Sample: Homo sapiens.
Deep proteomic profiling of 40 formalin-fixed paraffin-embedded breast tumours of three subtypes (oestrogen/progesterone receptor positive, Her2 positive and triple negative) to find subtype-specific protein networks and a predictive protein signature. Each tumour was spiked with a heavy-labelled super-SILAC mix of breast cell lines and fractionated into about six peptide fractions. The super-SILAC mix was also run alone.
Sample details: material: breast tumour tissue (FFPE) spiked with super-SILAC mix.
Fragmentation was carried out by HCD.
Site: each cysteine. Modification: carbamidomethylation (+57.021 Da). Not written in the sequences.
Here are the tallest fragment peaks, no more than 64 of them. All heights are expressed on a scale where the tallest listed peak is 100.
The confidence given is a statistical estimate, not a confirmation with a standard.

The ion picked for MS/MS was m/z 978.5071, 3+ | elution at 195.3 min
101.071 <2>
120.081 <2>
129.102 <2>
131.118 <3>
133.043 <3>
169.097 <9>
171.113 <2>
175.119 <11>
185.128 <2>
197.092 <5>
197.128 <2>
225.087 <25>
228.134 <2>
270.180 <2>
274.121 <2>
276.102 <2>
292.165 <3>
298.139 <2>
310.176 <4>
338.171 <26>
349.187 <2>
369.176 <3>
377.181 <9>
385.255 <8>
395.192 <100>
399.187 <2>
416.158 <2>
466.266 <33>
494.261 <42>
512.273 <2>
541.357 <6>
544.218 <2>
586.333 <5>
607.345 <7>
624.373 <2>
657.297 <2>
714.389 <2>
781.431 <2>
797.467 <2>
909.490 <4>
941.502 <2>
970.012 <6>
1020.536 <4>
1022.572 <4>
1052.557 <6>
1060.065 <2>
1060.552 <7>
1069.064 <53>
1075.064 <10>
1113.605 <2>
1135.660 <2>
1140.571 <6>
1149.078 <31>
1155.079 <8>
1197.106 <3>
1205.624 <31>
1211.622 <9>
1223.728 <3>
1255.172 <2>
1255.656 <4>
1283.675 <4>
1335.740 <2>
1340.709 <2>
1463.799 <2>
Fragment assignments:
101.071 Q immonium
133.043 C(cam) immonium
175.119 y1
270.180 LGV internal
385.255 y3
416.158 CPTG internal
541.357 y4
544.218 PTGCQ internal
781.431 y6-NH3
909.490 y7-NH3
941.502 y15++
970.012 y16++
1020.536 y17++
1022.572 y8-NH3
1060.065 y18-H2O++
1060.552 y18-NH3++
1069.064 y18++
1135.660 y9-NH3
1140.571 y19-NH3++
1149.078 y19++
1197.106 y20-NH3++
1205.624 y20++
1223.728 y10
1283.675 y22++
1335.740 y11-NH3
1463.799 y12-NH3
Suggested sequence: (ac)-PDLGVLCPTGCQLQEALLQQERPIR, 99%
Formula: C125H209N37O40S2; Mass error: +3.3 ppm; Backbone bonds with an ion: 11 of 24; Source protein: Fibrinogen beta chain (FGB, P02675); Position in protein: 100-124; Species: Homo sapiens